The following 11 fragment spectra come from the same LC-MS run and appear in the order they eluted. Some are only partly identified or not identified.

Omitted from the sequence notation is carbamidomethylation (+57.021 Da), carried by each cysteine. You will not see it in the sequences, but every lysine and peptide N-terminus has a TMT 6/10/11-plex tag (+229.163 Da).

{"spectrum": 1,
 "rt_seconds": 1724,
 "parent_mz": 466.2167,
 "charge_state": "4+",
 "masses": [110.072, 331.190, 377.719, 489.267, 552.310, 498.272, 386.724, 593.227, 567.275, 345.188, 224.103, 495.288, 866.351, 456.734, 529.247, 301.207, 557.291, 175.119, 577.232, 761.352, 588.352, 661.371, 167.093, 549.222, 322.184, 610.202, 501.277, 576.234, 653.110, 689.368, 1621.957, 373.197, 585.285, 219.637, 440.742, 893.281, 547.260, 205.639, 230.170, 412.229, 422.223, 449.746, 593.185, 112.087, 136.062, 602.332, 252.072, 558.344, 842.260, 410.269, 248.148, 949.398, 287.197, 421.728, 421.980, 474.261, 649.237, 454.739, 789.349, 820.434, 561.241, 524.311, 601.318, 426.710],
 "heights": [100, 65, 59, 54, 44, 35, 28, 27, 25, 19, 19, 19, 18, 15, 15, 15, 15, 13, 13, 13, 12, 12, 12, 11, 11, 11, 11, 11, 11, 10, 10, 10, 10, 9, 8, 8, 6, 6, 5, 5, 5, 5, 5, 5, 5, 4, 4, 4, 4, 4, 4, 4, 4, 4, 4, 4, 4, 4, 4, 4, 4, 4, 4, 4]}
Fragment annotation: 175.119 = y1; 426.710 = y7 2+; 301.207 = b1; 219.637 = b2 2+; 495.288 = b3; 248.148 = b3 2+; 552.310 = b4; 689.368 = b5; 345.188 = b5 2+; 422.223 = b7 2+; 501.277 = y5-H3PO4; 377.719 = y7-H3PO4 2+; 456.734 = b8-H3PO4 2+; 410.269 = a2; 524.311 = a4; 661.371 = a5; 110.072 = Imm-H; 112.087 = Imm-R-NH3; 230.170 = intact tag
Top candidate: AHGGHPGS(ph)PRGSLS(ph)R
Certainty: likely, 65%
Runners-up: AHGGHPGS(ph)PRGS(ph)LSR (unlikely, 30%)
Same sequence; the site is what is uncertain.

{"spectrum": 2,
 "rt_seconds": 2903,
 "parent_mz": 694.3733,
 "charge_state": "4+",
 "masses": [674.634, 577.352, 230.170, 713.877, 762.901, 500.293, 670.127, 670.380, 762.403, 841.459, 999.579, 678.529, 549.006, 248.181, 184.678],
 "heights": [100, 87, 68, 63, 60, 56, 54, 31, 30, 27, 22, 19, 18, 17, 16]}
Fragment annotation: 999.579 = y7; 500.293 = y7 2+; 713.877 = y12 2+; 762.403 = y13 2+; 577.352 = b7-H3PO4 2+; 230.170 = intact tag
Top candidate: TT(ph)PSPKTPPGSGEPPKSGER
Certainty: unlikely, 30%
Runners-up: TTPS(ph)PKTPPGSGEPPKSGER (unlikely, 20%); TTPSPKT(ph)PPGSGEPPKSGER (unlikely, 5%); T(ph)TPSPKTPPGSGEPPKSGER (unlikely, 5%)
Same sequence; the site is what is uncertain.

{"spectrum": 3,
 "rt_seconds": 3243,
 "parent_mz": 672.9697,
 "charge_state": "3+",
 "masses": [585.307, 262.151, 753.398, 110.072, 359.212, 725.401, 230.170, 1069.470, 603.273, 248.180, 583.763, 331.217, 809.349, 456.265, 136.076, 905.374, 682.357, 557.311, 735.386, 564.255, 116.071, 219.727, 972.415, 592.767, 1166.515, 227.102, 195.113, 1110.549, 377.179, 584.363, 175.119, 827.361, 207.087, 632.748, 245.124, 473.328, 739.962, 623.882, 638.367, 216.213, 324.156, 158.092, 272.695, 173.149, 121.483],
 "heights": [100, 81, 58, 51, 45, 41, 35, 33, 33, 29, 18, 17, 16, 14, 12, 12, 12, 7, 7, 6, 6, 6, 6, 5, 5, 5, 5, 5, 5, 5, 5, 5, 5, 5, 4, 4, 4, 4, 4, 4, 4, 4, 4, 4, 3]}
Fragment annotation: 175.119 = y1; 262.151 = y2; 377.179 = y3; 603.273 = y5; 632.748 = y10 2+; 359.212 = b1; 456.265 = b2; 585.307 = b3; 682.357 = b4; 753.398 = b5; 158.092 = y1-NH3; 245.124 = y2-NH3; 809.349 = y7-H3PO4; 972.415 = y8-H3PO4; 1069.470 = y9-H3PO4; 1166.515 = y10-H3PO4; 583.763 = y10-H3PO4 2+; 735.386 = b5-H2O; 331.217 = a1; 557.311 = a3; 725.401 = a5; 195.113 = internal-PP; 227.102 = internal-PE; 324.156 = internal-PEP; 110.072 = Imm-H; 136.076 = Imm-Y; 230.170 = intact tag
Top candidate: EPEPAPPYHS(ph)PEDSR
Certainty: confident, 99%

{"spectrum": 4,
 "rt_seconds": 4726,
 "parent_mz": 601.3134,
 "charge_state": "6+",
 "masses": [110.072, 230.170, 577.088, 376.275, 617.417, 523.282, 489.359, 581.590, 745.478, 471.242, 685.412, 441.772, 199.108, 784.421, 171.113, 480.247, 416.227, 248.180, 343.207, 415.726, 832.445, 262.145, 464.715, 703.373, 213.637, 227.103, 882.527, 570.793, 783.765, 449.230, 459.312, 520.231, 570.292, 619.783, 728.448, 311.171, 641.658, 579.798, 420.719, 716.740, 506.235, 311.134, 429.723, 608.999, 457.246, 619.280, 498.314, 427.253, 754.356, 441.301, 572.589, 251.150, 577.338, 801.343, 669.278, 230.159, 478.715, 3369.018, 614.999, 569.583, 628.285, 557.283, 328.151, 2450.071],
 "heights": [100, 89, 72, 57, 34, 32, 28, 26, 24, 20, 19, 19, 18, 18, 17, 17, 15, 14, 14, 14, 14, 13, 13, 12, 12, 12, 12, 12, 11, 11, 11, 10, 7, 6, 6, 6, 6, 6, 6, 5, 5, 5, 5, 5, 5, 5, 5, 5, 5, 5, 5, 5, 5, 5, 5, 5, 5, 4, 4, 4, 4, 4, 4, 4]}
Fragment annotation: 376.275 = y1; 489.359 = y2; 617.417 = y3; 745.478 = y4; 882.527 = y5; 441.772 = y5 2+; 498.314 = y6 2+; 832.445 = y12 2+; 311.134 = b3 2+; 478.715 = b6 2+; 628.285 = b9 2+; 728.448 = y4-NH3; 523.282 = b3-H3PO4; 262.145 = b3-H3PO4 2+; 801.343 = b5-H2O; 429.723 = b6-H3PO4 2+; 480.247 = b7-H3PO4 2+; 520.231 = b7-H2O 2+; 619.280 = b9-H2O 2+; 171.113 = internal-PT-CO; 199.108 = internal-PT; 227.103 = internal-PE; 251.150 = internal-LH; 328.151 = internal-TPE; 441.301 = internal-TK-H2O; 459.312 = internal-TK; 685.412 = internal-PETK; 110.072 = Imm-H; 230.170 = intact tag; 619.783 = b9-H2O 2+ isotope
Top candidate: SHS(ph)PTHTPTPETKPPTEDELHQQIK
Certainty: possible, 45%
Runners-up: S(ph)HSPTHTPTPETKPPTEDELHQQIK (possible, 45%)
Same sequence; the site is what is uncertain.

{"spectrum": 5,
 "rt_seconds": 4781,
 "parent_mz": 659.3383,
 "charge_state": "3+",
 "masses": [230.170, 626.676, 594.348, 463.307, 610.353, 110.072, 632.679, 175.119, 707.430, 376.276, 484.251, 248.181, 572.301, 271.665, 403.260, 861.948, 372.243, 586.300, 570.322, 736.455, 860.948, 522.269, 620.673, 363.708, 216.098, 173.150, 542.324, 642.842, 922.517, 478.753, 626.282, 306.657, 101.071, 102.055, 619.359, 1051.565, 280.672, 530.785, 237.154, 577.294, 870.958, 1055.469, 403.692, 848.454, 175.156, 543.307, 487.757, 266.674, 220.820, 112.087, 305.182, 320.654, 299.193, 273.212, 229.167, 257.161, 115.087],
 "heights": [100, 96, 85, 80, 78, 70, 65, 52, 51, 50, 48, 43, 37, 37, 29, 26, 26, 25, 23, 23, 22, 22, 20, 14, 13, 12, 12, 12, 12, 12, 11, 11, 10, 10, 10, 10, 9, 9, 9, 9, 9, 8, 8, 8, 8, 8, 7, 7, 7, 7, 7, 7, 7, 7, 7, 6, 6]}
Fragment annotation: 376.276 = y1; 463.307 = y2; 594.348 = y3; 707.430 = y4; 922.517 = y6; 1051.565 = y7; 237.154 = b2 2+; 320.654 = b3 2+; 542.324 = b3-H3PO4; 271.665 = b3-H3PO4 2+; 363.708 = b5-H3PO4 2+; 403.692 = b5-H2O 2+; 478.753 = b7-H3PO4 2+; 522.269 = b8-H3PO4 2+; 586.300 = b9-H3PO4 2+; 626.282 = b9-H2O 2+; 642.842 = b10-H3PO4 2+; 626.676 = prec-H3PO4 3+; 101.071 = Imm-Q; 102.055 = Imm-E; 112.087 = Imm-R-NH3; 230.170 = intact tag
Top candidate: SRS(ph)PSTESQLMSK
Certainty: likely, 80%
Runners-up: S(ph)RSPSTESQLMSK (unlikely, 15%)
Same sequence; the site is what is uncertain.

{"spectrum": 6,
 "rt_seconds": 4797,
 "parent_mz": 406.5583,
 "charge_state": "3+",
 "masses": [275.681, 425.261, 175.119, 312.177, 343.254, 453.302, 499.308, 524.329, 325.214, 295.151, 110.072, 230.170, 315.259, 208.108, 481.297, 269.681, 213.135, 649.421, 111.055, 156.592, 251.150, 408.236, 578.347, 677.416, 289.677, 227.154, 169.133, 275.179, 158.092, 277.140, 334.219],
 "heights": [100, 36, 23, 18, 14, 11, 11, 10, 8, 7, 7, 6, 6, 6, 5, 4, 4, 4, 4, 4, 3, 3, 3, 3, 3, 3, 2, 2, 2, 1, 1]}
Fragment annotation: 175.119 = y1; 312.177 = y2; 156.592 = y2 2+; 425.261 = y3; 213.135 = y3 2+; 524.329 = y4; 343.254 = b1; 158.092 = y1-NH3; 295.151 = y2-NH3; 408.236 = y3-NH3; 499.308 = b3-H3PO4; 315.259 = a1; 251.150 = internal-LH; 110.072 = Imm-H; 230.170 = intact tag
Top candidate: LSS(ph)PVLHR
Certainty: likely, 75%
Runners-up: LS(ph)SPVLHR (unlikely, 20%)
Same sequence; the site is what is uncertain.

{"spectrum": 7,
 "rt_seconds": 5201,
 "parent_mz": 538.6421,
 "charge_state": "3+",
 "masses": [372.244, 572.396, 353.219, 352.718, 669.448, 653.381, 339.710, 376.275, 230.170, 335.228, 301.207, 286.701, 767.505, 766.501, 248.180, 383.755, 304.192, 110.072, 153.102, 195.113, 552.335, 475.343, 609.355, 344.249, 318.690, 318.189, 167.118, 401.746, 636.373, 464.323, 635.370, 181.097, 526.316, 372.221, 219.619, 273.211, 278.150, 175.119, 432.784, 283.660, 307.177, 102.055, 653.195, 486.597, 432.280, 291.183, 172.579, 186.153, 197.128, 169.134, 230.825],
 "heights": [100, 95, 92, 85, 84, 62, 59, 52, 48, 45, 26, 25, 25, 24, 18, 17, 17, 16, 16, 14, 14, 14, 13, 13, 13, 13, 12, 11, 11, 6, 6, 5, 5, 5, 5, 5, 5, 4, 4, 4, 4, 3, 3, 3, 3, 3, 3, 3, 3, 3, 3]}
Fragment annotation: 376.275 = y1; 475.343 = y2; 572.396 = y3; 286.701 = y3 2+; 669.448 = y4; 335.228 = y4 2+; 766.501 = y5; 383.755 = y5 2+; 432.280 = y6 2+; 301.207 = b1; 372.244 = b2; 552.335 = b4-H2O; 653.381 = b5-H3PO4; 273.211 = a1; 344.249 = a2; 167.118 = internal-PP-CO; 169.134 = internal-PV-CO; 195.113 = internal-PP; 197.128 = internal-PV; 230.170 = intact tag
Top candidate: AAPTT(ph)PPPPVK
Certainty: possible, 55%
Runners-up: AAPT(ph)TPPPPVK (possible, 40%)
Same sequence; the site is what is uncertain.

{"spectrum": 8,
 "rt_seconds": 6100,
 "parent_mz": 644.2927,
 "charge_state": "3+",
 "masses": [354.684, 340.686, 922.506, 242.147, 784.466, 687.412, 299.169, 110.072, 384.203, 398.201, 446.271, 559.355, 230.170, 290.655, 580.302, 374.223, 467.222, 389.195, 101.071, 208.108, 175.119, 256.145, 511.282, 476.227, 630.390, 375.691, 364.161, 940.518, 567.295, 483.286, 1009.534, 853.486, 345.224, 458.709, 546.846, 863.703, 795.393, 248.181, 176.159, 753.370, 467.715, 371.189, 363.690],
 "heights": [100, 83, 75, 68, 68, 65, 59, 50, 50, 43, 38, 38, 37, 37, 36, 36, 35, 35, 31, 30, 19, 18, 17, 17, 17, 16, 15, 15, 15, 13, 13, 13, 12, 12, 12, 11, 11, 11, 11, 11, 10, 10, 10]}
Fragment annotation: 175.119 = y1; 345.224 = y3; 446.271 = y4; 559.355 = y5; 630.390 = y6; 687.412 = y7; 784.466 = y8; 374.223 = b2; 511.282 = b3; 256.145 = b3 2+; 853.486 = y9-H3PO4; 940.518 = y10-H3PO4; 580.302 = b4-H3PO4; 290.655 = b4-H3PO4 2+; 354.684 = b5-H3PO4 2+; 795.393 = b6-H3PO4; 398.201 = b6-H3PO4 2+; 483.286 = a3; 242.147 = internal-GAL; 101.071 = Imm-Q; 110.072 = Imm-H; 230.170 = intact tag
Top candidate: GSHS(ph)QSSS(ph)PGALTLGR
Certainty: probable, 95%

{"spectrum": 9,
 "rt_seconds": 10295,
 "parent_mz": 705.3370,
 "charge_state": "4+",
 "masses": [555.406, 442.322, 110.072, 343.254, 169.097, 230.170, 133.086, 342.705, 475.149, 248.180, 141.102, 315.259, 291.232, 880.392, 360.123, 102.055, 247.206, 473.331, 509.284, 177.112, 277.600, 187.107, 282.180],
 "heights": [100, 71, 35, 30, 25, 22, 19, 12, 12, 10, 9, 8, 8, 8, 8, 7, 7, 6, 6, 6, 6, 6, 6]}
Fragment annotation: 187.107 = y2; 343.254 = b1; 442.322 = b2; 555.406 = b3; 169.097 = y2-H2O; 880.392 = y8-H3PO4; 315.259 = a1; 282.180 = internal-PAL; 360.123 = internal-PM(ox)D; 475.149 = internal-PM(ox)DD; 102.055 = Imm-E; 110.072 = Imm-H; 230.170 = intact tag
Top candidate: LVLPM(ox)DDSEPALNSLDDTRHS(ph)PA
Certainty: possible, 50%

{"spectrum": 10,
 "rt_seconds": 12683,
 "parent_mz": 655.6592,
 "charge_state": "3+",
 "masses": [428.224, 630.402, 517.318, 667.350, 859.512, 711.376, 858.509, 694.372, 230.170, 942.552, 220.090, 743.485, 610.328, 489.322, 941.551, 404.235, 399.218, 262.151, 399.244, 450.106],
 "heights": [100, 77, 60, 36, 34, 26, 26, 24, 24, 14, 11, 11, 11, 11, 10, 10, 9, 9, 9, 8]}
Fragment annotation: 262.151 = y2; 404.235 = b2; 517.318 = b3; 630.402 = b4; 743.485 = b5; 858.509 = b6; 428.224 = y4-H3PO4; 941.551 = b7-H2O; 489.322 = a3; 230.170 = intact tag
Top candidate: SSLLLDTVTS(ph)IPS(ph)SR
Certainty: unlikely, 35%
Runners-up: SSLLLDT(ph)VTSIPS(ph)SR (unlikely, 25%); SSLLLDTVT(ph)SIPS(ph)SR (unlikely, 20%); SSLLLDTVTS(ph)IPSS(ph)R (unlikely, 5%)
Same sequence; the site is what is uncertain.

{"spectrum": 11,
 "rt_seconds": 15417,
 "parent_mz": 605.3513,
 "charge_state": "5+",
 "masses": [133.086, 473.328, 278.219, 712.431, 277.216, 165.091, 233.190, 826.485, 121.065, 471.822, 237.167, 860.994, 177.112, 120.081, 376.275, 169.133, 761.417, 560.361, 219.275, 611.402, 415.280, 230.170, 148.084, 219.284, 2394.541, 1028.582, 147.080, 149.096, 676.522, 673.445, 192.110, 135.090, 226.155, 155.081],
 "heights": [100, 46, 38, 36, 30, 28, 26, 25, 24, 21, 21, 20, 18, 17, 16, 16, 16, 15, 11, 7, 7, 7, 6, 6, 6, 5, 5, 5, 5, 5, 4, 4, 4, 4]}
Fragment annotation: 376.275 = y1; 473.328 = y2; 237.167 = y2 2+; 560.361 = y3; 673.445 = y4; 415.280 = b3 2+; 471.822 = b4 2+; 761.417 = b9 2+; 611.402 = b7-H3PO4 2+; 712.431 = b9-H3PO4 2+; 826.485 = b11-H3PO4 2+; 1028.582 = b15-H3PO4 2+; 120.081 = Imm-F; 230.170 = intact tag
Top candidate: IEKLPS(ph)ISDLDSIFGPVLSPK
Certainty: probable, 85%
Runners-up: IEKLPSIS(ph)DLDSIFGPVLSPK (unlikely, 5%)
Same sequence; the site is what is uncertain.

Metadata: Sample source (organism): Mus musculus. Conditions of this sample: method: TMT labelled, phosphopeptide enrichment, LC-MS/MS. Digested with trypsin. The spectra were recorded with HCD fragmentation.